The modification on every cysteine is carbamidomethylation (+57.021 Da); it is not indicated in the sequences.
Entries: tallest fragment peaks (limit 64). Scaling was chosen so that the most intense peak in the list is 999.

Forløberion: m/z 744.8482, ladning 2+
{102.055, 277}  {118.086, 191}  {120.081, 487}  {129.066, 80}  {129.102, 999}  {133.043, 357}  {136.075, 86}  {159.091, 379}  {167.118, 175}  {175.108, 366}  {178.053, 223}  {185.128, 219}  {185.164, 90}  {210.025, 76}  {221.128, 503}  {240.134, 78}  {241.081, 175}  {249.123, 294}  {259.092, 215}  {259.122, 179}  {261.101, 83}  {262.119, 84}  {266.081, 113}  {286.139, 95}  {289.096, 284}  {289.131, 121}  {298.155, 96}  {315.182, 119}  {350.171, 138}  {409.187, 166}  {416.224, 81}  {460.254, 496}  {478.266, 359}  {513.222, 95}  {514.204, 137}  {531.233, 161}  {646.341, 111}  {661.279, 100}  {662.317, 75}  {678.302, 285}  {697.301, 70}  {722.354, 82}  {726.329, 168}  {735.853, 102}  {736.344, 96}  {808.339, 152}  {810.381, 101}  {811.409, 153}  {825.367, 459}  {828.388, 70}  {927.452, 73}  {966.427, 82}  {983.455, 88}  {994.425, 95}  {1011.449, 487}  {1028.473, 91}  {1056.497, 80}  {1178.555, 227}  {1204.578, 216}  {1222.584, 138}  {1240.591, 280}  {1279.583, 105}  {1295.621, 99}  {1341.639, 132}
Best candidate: LVGGPMDASVEEEGV (prob. 0.90)
PTMs: none | Elemental formula: C62H101N15O25S | Calculated mass: 1487.6814 Da | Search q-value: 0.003 | Protein match: Cystatin-C (CST3, P01034)
What each peak is: 102.06 imm. E | 118.09 y1 | 175.11 y2 | 185.16 a2 | 286.14 y3-H2O | 735.85 precursor-H2O^2+ | 736.34 precursor-NH3^2+ | 810.38 b9-H2O | 828.39 b9 | 927.45 b10 | 1056.50 b11

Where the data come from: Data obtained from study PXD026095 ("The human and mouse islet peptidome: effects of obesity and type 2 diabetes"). Species in the dataset: Homo sapiens and Mus musculus. Enzyme: none (no digestion step). The instrument was Q Exactive.